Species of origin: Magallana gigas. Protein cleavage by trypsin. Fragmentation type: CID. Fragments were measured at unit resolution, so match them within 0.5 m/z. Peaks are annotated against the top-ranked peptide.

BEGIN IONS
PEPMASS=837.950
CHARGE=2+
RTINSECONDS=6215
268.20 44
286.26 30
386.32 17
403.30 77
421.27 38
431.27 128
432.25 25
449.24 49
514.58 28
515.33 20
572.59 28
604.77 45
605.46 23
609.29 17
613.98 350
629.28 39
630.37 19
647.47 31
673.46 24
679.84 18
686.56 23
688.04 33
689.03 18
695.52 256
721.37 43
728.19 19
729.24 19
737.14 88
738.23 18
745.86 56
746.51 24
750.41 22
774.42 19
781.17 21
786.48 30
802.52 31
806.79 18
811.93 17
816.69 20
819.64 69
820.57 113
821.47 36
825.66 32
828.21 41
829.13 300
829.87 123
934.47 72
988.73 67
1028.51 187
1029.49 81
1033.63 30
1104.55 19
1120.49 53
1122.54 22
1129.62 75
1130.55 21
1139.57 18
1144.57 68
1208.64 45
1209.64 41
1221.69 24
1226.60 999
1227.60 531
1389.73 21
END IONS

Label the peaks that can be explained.
802.52 y7
1028.51 y9 +PE
1129.62 y10 +T
1226.60 y11 +P
613.98 y11++
1389.73 y12 +Y
695.52 y12++
745.86 y13++ +T
286.26 b3 +LAT
449.24 b4 +Y
647.47 b6 +PT
1208.64 y11-H2O
737.14 y13-H2O++
268.20 b3-H2O
431.27 b4-H2O
629.28 b6-H2O
421.27 a4
829.13 precursor-H2O++
829.87 precursor-NH3++
432.25 b4-H2O isotope
630.37 b6-H2O isotope
1029.49 y9 isotope
1130.55 y10 isotope
1227.60 y11 isotope

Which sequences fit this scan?
LATYPTPENIVELSK
Posterior probability: 0.99
Could also be: none

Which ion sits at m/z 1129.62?
The identity of the m/z 1129.62 peak is y10: the last 10 residues (TPENIVELSK), charge 1+.

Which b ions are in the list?
b3, b4 and b6.